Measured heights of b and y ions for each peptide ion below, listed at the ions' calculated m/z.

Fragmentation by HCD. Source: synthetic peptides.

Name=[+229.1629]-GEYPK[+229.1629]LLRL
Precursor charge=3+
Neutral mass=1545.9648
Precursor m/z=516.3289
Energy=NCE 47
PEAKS
132.102  4 y1
287.192  17 b1
288.203  17 y2
401.287  15 y3
416.234  97 b2
484.845  7 y6 2+
514.371  6 y4
517.308  100 b5 2+
566.376  7 y7 2+
573.850  24 b6 2+
579.298  80 b3
630.392  13 b7 2+
676.350  4 b4
968.682  5 y6
END

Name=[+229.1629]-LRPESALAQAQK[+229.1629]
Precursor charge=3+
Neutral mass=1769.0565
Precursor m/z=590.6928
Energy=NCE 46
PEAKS
250.181  9 b2 2+
298.708  2 b3 2+
343.254  23 b1
363.229  35 b4 2+
376.276  100 y1
406.745  35 b5 2+
442.264  50 b6 2+
498.806  41 b7 2+
499.355  13 b2
504.334  49 y2
534.324  22 b8 2+
575.371  56 y3
596.408  2 b3
598.353  14 b9 2+
633.872  2 b10 2+
703.430  11 y4
725.451  12 b4
774.467  11 y5
812.483  14 b5
883.520  25 b6
887.551  2 y6
996.604  14 b7
1067.641  11 b8
1195.700  4 b9
1266.737  1 b10
END

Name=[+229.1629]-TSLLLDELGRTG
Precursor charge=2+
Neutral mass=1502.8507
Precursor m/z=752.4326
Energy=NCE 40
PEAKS
177.087  20 y2
331.218  37 b1
333.188  7 y3
390.210  10 y4
418.250  47 b2
531.334  65 b3
632.336  100 y6
644.418  70 b4
664.393  9 b10 2+
714.917  1 b11 2+
747.363  14 y7
757.502  21 b5
860.447  13 y8
872.529  60 b6
973.531  16 y9
1001.572  29 b7
1086.615  8 y10
1114.656  4 b8
1171.677  4 b9
1173.647  18 y11
END

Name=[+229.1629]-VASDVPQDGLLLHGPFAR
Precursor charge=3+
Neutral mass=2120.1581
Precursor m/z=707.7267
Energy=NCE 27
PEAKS
175.119  8 y1
246.156  2 y2
329.239  6 b1
342.682  38 y6 2+
399.224  18 y7 2+
400.276  2 b2
455.767  18 y8 2+
490.277  14 y4
512.309  4 y9 2+
540.819  41 y10 2+
547.299  66 y5
598.333  7 y11 2+
602.335  38 b4
684.358  66 y6
701.403  100 b5
710.888  49 y13 2+
760.423  14 y14 2+
787.941  23 b13 2+
797.442  28 y7
798.456  12 b6
816.451  8 b14 2+
896.971  2 y17 2+
910.526  14 y8
926.514  3 b7
938.512  1 b16 2+
974.031  3 b17 2+
1023.610  1 y9
1041.541  10 b8
1080.631  4 y10
1098.563  7 b9
1195.658  6 y11
1211.647  6 b10
1323.717  2 y12
1324.731  5 b11
1420.770  2 y13
1437.815  5 b12
END

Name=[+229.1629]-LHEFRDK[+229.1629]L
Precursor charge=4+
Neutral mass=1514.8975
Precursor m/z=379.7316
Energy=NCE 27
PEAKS
132.102  3 y1
240.660  27 b2 2+
304.847  1 b5 3+
305.182  8 b3 2+
343.189  6 b6 3+
343.254  42 b1
380.748  5 y4 2+
391.891  14 y7 3+
454.282  62 y5 2+
480.313  17 b2
489.360  4 y2
514.280  2 b6 2+
518.803  100 y6 2+
587.333  5 y7 2+
604.387  2 y3
609.356  2 b3
END